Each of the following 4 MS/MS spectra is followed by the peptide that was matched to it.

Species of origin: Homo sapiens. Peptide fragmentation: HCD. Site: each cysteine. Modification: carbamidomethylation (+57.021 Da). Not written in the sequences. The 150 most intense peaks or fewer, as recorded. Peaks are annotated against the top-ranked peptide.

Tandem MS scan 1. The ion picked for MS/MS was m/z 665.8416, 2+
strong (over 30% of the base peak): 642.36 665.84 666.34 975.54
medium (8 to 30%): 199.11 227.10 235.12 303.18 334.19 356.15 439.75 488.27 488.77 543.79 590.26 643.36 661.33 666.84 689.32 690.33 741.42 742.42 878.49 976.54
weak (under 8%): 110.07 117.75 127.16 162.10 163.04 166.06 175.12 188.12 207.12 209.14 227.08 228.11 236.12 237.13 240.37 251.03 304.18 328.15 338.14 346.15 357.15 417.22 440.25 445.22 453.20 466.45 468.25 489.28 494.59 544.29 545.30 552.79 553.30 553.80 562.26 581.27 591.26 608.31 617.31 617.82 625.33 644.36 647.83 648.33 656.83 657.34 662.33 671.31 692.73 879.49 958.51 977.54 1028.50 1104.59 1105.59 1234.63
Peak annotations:
m/z 642.36: y5
m/z 665.84: parent^2
m/z 666.34: parent^2 M+1
m/z 975.54: y8
m/z 488.27: y8^2
m/z 235.12: internal PH
m/z 643.36: y5 M+1
m/z 227.10: b2
m/z 356.15: b3
m/z 976.54: y8 M+1
m/z 741.42: y6
m/z 689.32: b6
m/z 303.18: y2
m/z 488.77: y8^2 M+1
m/z 590.26: b5
m/z 666.84: parent^2 M+2
m/z 661.33: a6
m/z 543.79: y9-H2O^2
m/z 199.11: a2
m/z 334.19: internal PHV
m/z 439.75: y7^2
m/z 690.33: b6 M+1
m/z 878.49: y7
m/z 742.42: y6 M+1
m/z 1104.59: y9
m/z 544.29: y9-H2O^2 M+1
m/z 237.13: internal HV
m/z 175.12: y1
m/z 440.25: y7^2 M+1
m/z 552.79: y9^2
m/z 562.26: a5
m/z 977.54: y8 M+2
m/z 879.49: y7 M+1
m/z 662.33: a6 M+1
m/z 591.26: b5 M+1
m/z 644.36: y5 M+2
m/z 236.12: internal PH M+1
m/z 489.28: y8^2 M+2
m/z 357.15: b3 M+1
m/z 1105.59: y9 M+1
m/z 625.33: y5-NH3
m/z 228.11: b2 M+1
m/z 453.20: b4
m/z 1028.50: b9
m/z 207.12: internal PH-CO
m/z 617.31: y10^2
m/z 958.51: y8-NH3
m/z 553.80: y9^2 M+2
m/z 608.31: y10-H2O^2
m/z 328.15: a3
m/z 553.30: y9^2 M+1
m/z 304.18: y2 M+1
m/z 110.07: H immonium
m/z 338.14: b3-H2O
m/z 209.14: internal HV-CO
Hits:
1. PEEPHVPLEQR (99%)
Calculated monoisotopic mass: 1329.6677 Da; Mass error: +0.7 ppm; Matched intensity: 95%; Protein match: 5'(3')-deoxyribonucleotidase, cytosolic type (NT5C, Q8TCD5); Species: Homo sapiens; Observed mass: 1329.669 Da; Order not shown by the fragments: P7-E9

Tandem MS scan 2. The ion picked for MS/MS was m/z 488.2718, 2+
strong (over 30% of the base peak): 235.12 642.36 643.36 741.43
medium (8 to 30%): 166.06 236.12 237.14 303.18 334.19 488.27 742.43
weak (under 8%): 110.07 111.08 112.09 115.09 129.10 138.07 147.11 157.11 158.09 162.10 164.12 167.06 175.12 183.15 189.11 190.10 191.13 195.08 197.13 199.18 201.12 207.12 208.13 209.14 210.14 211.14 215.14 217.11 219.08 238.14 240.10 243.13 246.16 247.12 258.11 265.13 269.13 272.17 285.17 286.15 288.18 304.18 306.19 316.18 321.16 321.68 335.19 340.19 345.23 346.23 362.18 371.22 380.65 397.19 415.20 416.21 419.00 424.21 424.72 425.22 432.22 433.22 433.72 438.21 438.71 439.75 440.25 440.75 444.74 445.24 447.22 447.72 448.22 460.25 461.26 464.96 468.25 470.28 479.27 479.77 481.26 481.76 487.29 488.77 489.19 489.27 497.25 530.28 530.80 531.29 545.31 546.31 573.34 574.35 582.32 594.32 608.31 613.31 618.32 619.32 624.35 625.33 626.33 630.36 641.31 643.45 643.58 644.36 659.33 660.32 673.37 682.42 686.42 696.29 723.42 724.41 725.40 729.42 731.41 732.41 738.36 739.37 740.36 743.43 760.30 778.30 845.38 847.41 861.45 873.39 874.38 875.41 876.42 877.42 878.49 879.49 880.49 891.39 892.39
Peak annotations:
m/z 642.36: y5
m/z 235.12: b2
m/z 741.43: y6
m/z 643.36: y5 M+1
m/z 334.19: b3
m/z 742.43: y6 M+1
m/z 303.18: y2
m/z 236.12: b2 M+1
m/z 237.14: internal HV
m/z 439.75: y7^2
m/z 110.07: H immonium
m/z 209.14: internal HV-CO
m/z 207.12: a2
m/z 175.12: y1
m/z 440.25: y7^2 M+1
m/z 644.36: y5 M+2
m/z 878.49: y7
m/z 335.19: b3 M+1
m/z 625.33: y5-NH3
m/z 743.43: y6 M+2
m/z 304.18: y2 M+1
m/z 879.49: y7 M+1
m/z 724.41: y6-NH3
m/z 340.19: internal PLE
m/z 545.31: y4
m/z 626.33: y5-NH3 M+1
m/z 238.14: internal HV M+1
m/z 286.15: y2-NH3
m/z 624.35: y5-H2O
m/z 183.15: internal PL-CO
m/z 316.18: b3-H2O
m/z 158.09: y1-NH3
m/z 468.25: internal PLEQ
m/z 211.14: internal PL
m/z 479.27: parent-H2O^2
m/z 210.14: internal HV-CO M+1
m/z 673.37: b6
m/z 432.22: y3
m/z 215.14: internal LE-CO
m/z 243.13: internal LE
m/z 440.75: y7^2 M+2
m/z 217.11: b2-H2O
m/z 479.77: parent-H2O^2 M+1
m/z 208.13: a2 M+1
m/z 240.10: internal EQ-H2O
m/z 723.42: y6-H2O
m/z 321.68: y5^2
m/z 157.11: y1-H2O
m/z 371.22: y6^2
m/z 306.19: a3
m/z 111.08: H immonium M+1
m/z 112.09: R-NH3 immonium
m/z 880.49: y7 M+2
m/z 197.13: internal VP
m/z 258.11: internal EQ
m/z 546.31: y4 M+1
m/z 285.17: y2-H2O
Hits:
1. PHVPLEQR (99%)
Calculated monoisotopic mass: 974.5298 Da; Mass error: -0.7 ppm; Matched intensity: 79%; Protein match: 5'(3')-deoxyribonucleotidase, cytosolic type (NT5C, Q8TCD5); Species: Homo sapiens; Observed mass: 974.529 Da; Order not shown by the fragments: none

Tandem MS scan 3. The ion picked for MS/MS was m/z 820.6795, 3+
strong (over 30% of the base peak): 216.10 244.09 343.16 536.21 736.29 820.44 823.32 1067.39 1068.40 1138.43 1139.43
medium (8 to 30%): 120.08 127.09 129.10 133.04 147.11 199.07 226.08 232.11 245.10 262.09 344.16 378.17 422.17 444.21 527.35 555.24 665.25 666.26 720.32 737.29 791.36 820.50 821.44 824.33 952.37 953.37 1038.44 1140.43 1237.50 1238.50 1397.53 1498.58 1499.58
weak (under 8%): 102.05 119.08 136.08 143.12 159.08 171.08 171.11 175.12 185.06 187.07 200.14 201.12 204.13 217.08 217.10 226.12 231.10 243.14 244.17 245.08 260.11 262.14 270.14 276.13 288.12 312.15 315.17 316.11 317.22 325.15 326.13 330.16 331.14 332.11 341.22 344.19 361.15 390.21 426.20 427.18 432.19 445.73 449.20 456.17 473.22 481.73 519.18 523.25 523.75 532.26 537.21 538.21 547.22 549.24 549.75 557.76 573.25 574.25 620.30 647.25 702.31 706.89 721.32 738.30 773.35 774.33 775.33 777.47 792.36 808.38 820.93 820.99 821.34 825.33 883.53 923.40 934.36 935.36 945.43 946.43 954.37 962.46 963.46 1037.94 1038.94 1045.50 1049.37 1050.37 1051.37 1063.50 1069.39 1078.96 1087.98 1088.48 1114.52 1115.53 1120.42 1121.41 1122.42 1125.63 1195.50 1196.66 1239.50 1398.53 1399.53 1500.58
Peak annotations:
m/z 244.09: b2
m/z 1138.43: y10
m/z 343.16: b3
m/z 1067.39: y9
m/z 1139.43: y10 M+1
m/z 823.32: y7
m/z 216.10: a2
m/z 536.21: y4
m/z 1068.40: y9 M+1
m/z 736.29: y6
m/z 952.37: y8
m/z 665.25: y5
m/z 226.08: b2-H2O
m/z 824.33: y7 M+1
m/z 133.04: C(cam) immonium
m/z 1237.50: y11
m/z 1140.43: y10 M+2
m/z 422.17: y3
m/z 953.37: y8 M+1
m/z 444.21: b4
m/z 720.32: b6
m/z 1238.50: y11 M+1
m/z 129.10: y1-H2O
m/z 120.08: F immonium
m/z 737.29: y6 M+1
m/z 791.36: b7
m/z 262.09: internal TC
m/z 232.11: internal CV-CO
m/z 378.17: internal TEF
m/z 147.11: y1
m/z 245.10: b2 M+1
m/z 199.07: internal ES-H2O
m/z 344.16: b3 M+1
m/z 666.26: y5 M+1
m/z 1397.53: y12
m/z 1498.58: y13
m/z 555.24: b5-H2O
m/z 1499.58: y13 M+1
m/z 231.10: internal TE
m/z 102.05: E immonium
m/z 573.25: b5
m/z 1398.53: y12 M+1
m/z 1069.39: y9 M+2
m/z 934.36: y8-H2O
m/z 945.43: b8-NH3
m/z 1121.41: y10-H2O M+1
m/z 1120.42: y10-H2O
m/z 537.21: y4 M+1
m/z 962.46: b8
m/z 449.20: internal TEFA
m/z 187.07: internal AD
m/z 262.14: y2
m/z 245.08: internal DE
m/z 481.73: b8^2
m/z 201.12: internal VT
m/z 426.20: b4-H2O
m/z 519.18: y4-NH3
m/z 825.33: y7 M+2
m/z 390.21: internal FAK[Carbamyl]
m/z 532.26: b9^2
m/z 260.11: internal CV
m/z 946.43: b8-NH3 M+1
m/z 243.14: internal AK[Carbamyl]
m/z 792.36: b7 M+1
m/z 647.25: y5-H2O
m/z 361.15: internal TCV
m/z 326.13: b3-NH3
m/z 773.35: b7-H2O
m/z 143.12: internal VA-CO
m/z 312.15: internal EVT-H2O
m/z 774.33: b7-NH3
m/z 1500.58: y13 M+2
m/z 316.11: internal ADE
m/z 217.08: internal ES
m/z 935.36: y8-H2O M+1
m/z 171.11: internal VA
m/z 1045.50: b9-H2O
m/z 1050.37: y9-NH3
m/z 1051.37: y9-NH3 M+1
m/z 315.17: a3
m/z 427.18: b4-NH3
m/z 432.19: internal TCVA
m/z 721.32: b6 M+1
m/z 159.08: internal SA
m/z 963.46: b8 M+1
m/z 1063.50: b9
m/z 1049.37: y9-H2O
m/z 473.22: b8-NH3^2
m/z 331.14: internal CVA
m/z 332.11: internal DES
m/z 574.25: b5 M+1
m/z 1122.42: y10-H2O M+2
m/z 775.33: b7-NH3 M+1
m/z 330.16: internal EVT
m/z 954.37: y8 M+2
m/z 702.31: b6-H2O
m/z 325.15: b3-H2O
m/z 523.75: b9-H2O^2 M+1
m/z 1399.53: y12 M+2
m/z 1239.50: y11 M+2
m/z 217.10: a2 M+1
m/z 288.12: internal ESA
m/z 344.19: internal AK[Carbamyl]T
m/z 738.30: y6 M+2
m/z 523.25: b9-H2O^2
Hits:
1. NEVTEFAK[Carbamyl]TCVADESAENCDK (99%)
Calculated monoisotopic mass: 2459.0217 Da; Mass error: -2.0 ppm; Matched intensity: 80%; Protein match: Albumin (ALB, P02768); Species: Homo sapiens; Observed mass: 2459.017 Da; Order not shown by the fragments: N1-E2

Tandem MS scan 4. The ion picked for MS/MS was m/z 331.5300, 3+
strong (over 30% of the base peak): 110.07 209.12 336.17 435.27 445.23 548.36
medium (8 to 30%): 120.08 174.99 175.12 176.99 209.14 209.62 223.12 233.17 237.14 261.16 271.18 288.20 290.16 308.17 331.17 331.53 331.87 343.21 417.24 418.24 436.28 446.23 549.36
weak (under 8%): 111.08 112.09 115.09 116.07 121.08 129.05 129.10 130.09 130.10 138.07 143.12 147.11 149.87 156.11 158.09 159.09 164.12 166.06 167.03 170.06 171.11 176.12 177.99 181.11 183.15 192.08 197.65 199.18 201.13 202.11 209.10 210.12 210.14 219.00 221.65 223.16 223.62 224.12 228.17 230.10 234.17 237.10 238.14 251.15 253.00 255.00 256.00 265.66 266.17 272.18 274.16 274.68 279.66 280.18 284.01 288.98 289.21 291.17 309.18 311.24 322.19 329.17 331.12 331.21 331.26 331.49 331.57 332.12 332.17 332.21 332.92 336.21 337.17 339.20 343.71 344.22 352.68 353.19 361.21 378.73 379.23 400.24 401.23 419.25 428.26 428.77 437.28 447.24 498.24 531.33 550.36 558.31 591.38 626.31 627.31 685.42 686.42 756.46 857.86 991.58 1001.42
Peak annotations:
m/z 435.27: y3
m/z 110.07: H immonium
m/z 548.36: y4
m/z 445.23: b4
m/z 290.16: b3-H2O
m/z 175.12: y1
m/z 288.20: y2
m/z 223.12: b4^2
m/z 331.53: parent^3
m/z 308.17: b3
m/z 436.28: y3 M+1
m/z 237.14: b2
m/z 331.87: parent^3 M+1
m/z 343.21: y5^2
m/z 233.17: internal LF-CO
m/z 417.24: a4
m/z 549.36: y4 M+1
m/z 120.08: F immonium
m/z 209.14: a2
m/z 271.18: y2-NH3
m/z 418.24: a4 M+1
m/z 261.16: internal LF
m/z 446.23: b4 M+1
m/z 343.71: y5^2 M+1
m/z 181.11: internal AH-CO
m/z 223.62: b4^2 M+1
m/z 209.10: internal AH
m/z 685.42: y5
m/z 378.73: y6^2
m/z 428.26: y7^2
m/z 158.09: y1-NH3
m/z 289.21: y2 M+1
m/z 291.17: b3-H2O M+1
m/z 279.66: b5^2
m/z 309.18: b3 M+1
m/z 111.08: H immonium M+1
m/z 531.33: y4-NH3
m/z 234.17: internal LF-CO M+1
m/z 437.28: y3 M+2
m/z 251.15: internal HL
m/z 428.77: y7^2 M+1
m/z 379.23: y6^2 M+1
m/z 550.36: y4 M+2
m/z 322.19: internal AHL
m/z 558.31: b5
m/z 223.16: internal HL-CO
m/z 686.42: y5 M+1
m/z 274.68: y4^2
m/z 280.18: a3
m/z 176.12: y1 M+1
m/z 112.09: R-NH3 immonium
m/z 447.24: b4 M+2
m/z 238.14: b2 M+1
m/z 344.22: y5^2 M+2
m/z 419.25: a4 M+2
m/z 143.12: internal VA-CO
m/z 272.18: y2-NH3 M+1
m/z 353.19: b6^2
m/z 210.14: a2 M+1
m/z 171.11: internal VA
m/z 121.08: F immonium M+1
m/z 224.12: b4^2 M+2
Hits:
1. HVAHLFIR (90%)
Calculated monoisotopic mass: 991.5716 Da; Mass error: -3.4 ppm; Matched intensity: 74%; Protein match: Glutamate--cysteine ligase catalytic subunit (GCLC, P48506); Species: Homo sapiens; Observed mass: 991.568 Da; Order not shown by the fragments: none